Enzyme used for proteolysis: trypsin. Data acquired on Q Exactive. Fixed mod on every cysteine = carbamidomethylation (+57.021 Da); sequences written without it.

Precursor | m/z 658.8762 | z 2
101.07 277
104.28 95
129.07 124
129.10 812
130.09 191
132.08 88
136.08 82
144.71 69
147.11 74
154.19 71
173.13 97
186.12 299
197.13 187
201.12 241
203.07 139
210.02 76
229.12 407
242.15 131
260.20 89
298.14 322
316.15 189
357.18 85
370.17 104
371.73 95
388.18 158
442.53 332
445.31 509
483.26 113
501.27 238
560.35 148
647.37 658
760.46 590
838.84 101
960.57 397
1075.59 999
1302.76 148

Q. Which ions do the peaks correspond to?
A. a(2) (101.07), b(2) (129.07), y(1)-H2O (129.10), y(1)-NH3 (130.09), y(1) (147.11), int(SL-CO) (173.13), int(GK) (186.12), int(SL) (201.12), int(DS) (203.07), int(ID) (229.12), b(3) (242.15), y(2) (260.20), int(IDS-H2O) (298.14), int(IDS) (316.15), b(4) (357.18), int(SDGK) (388.18), y(4) (445.31), y(5) (560.35), y(6) (647.37), y(7) (760.46), y(9) (960.57), y(10) (1075.59)

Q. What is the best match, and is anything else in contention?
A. GAIDSLISDGKLK (0.99)

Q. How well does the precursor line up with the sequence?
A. The error is +2.4 ppm relative to the theoretical m/z of 658.8746.